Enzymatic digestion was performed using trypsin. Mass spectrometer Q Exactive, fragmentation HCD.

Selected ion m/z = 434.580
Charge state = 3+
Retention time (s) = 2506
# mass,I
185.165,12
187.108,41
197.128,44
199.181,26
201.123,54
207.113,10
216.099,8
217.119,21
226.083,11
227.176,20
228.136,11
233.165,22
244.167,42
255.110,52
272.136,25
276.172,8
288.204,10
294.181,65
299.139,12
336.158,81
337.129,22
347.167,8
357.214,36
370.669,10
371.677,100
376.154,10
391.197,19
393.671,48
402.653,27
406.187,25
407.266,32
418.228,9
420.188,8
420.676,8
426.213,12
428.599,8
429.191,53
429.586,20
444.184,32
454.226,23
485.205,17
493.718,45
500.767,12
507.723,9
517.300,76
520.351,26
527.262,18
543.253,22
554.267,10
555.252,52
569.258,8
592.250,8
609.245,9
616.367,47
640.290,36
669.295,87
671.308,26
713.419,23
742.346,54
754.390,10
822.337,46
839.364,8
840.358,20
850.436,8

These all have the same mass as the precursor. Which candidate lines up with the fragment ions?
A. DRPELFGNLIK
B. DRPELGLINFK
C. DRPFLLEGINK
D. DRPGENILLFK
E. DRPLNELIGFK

Best fit: D
For the b and y ions, the match counts are 2 for A, 2 for B, 1 for C, 7 for D and 2 for E.

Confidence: secure
Explained peaks:
255.11 b_2-NH3
272.14 b_2
276.17 y_2-H2O
294.18 y_2
407.27 y_3
426.21 b_4
520.35 y_4
527.26 a_5
555.25 b_5
669.30 b_6